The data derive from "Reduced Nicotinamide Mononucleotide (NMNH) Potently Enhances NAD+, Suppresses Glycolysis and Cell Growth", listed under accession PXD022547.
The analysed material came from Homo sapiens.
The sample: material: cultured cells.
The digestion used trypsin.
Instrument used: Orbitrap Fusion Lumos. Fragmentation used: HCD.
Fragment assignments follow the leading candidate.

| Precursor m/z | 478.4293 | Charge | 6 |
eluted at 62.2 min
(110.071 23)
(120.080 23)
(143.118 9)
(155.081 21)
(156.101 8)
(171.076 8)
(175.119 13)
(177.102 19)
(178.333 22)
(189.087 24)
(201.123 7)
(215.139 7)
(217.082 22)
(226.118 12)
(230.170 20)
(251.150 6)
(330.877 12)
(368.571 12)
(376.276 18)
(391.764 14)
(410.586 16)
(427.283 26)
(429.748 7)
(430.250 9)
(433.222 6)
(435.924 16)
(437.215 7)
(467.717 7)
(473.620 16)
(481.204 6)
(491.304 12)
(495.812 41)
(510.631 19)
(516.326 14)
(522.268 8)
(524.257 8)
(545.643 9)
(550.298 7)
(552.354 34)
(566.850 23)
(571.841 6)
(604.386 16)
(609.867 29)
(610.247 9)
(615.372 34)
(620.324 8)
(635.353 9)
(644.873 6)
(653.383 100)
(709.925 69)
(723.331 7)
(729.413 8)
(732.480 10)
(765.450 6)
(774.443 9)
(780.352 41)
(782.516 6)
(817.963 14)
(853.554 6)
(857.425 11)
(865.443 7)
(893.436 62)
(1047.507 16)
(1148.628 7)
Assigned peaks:
ion	m/z
y_9 2+	653.38
y_10 2+	709.93
b_8	893.44
y_6 2+	495.81
b_7	780.35
y_7 2+	552.35
y_8 2+	609.87
y_5 2+	427.28
internal SE-CO	189.09
H immonium	110.07
internal SE	217.08
internal PG	155.08
tag ion	230.17
b_10	1047.51
y_10 3+	473.62
y_9 3+	435.92
y_12 2+	817.96
y_4 2+	391.76
y_1	175.12
y_6 3+	330.88
y_7 3+	368.57
internal PGA	226.12
y_11 2+	774.44
a_2	143.12
y_12 3+	545.64
b_10 2+	524.26
a_8	865.44
b_5	550.30
b_4	437.22
internal LS	201.12
internal HLDD	481.20
y_4	782.52
y_5	853.55
internal HL	251.15
y_9-NH3 2+	644.87
Ranked matches:
1) AVEHLDDLPGALSELSDLHAHK(+229.16)LR (prob. 0.99)
Formula: C123[13C]4H206N35[15N]O39 | Theoretical neutral mass: 2864.5347 Da | Precursor mass error: -0.9 ppm | Explained intensity: 67% | Cleavages seen: 15 of 23 | Protein match: Hemoglobin subunit alpha (HBA, P01966) | Residues: 70-93 | Organism: Bos taurus | Precursor neutral mass: 2864.532 Da | Order taken from the database: A1-H4, P9-G10, A11-L12, H21-L23